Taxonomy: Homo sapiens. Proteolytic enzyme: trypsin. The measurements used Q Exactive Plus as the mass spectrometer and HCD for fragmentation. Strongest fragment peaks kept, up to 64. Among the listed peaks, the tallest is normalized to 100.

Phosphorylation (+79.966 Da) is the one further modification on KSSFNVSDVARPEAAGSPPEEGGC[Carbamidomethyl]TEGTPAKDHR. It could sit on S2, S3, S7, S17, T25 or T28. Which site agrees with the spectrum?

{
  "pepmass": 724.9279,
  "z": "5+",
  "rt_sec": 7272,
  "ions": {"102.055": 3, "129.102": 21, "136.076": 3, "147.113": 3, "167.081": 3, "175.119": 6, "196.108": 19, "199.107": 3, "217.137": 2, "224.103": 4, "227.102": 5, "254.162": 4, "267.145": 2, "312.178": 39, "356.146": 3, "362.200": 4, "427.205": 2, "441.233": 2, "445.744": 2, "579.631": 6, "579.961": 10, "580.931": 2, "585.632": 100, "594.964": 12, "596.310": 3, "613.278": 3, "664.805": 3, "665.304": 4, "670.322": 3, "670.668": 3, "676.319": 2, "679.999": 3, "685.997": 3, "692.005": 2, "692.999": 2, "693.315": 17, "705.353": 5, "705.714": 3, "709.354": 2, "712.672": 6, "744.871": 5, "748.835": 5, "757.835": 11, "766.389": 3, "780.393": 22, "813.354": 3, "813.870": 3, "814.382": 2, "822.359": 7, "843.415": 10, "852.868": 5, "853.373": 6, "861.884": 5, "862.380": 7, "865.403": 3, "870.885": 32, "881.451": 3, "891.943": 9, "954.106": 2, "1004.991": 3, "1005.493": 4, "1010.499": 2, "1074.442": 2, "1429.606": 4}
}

The modification is placed on S17, which gives KSSFNVSDVARPEAAGS[Phospho]PPEEGGC[Carbamidomethyl]TEGTPAKDHR. Checked against y13++ at 693.315, y14++ at 757.835 and y16++ at 870.885: S17 fits, no fit for T25. With the modification on S17 there is a fit to b14++ at 744.871, b15++ at 780.393 and b8+ at 865.403; with it on S7 there is not. y13++ at 693.315, y14++ at 757.835 and y16++ at 870.885: consistent with S17, not with T28.

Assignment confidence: 0.99
Peak labels: 102.055 is imm. E, 175.119 is y1+, 199.107 is b2-NH3+, 227.102 is internal-PE, 254.162 is internal-RP, 312.178 is y2+, 356.146 is internal-PEE, 362.200 is y6++, 427.205 is y3+, 441.233 is y8++, 580.931 is y16+++, 596.310 is b11++, 613.278 is y17+++, 664.805 is y12++, 665.304 is y12++ isotope, 693.315 is y13++, 709.354 is b13++, 744.871 is b14++, 748.835 is y14-H2O++, 757.835 is y14++, 780.393 is b15++, 813.354 is y15-H2O++, 822.359 is y15++, 843.415 is b17-H3PO4++, 861.884 is y16-H2O++, 862.380 is y16-NH3++, 865.403 is b8+, 870.885 is y16++, 881.451 is y8+, 891.943 is b18-H3PO4++, 1004.991 is b20-H3PO4++, 1005.493 is b20-H3PO4++ isotope, 1010.499 is y9+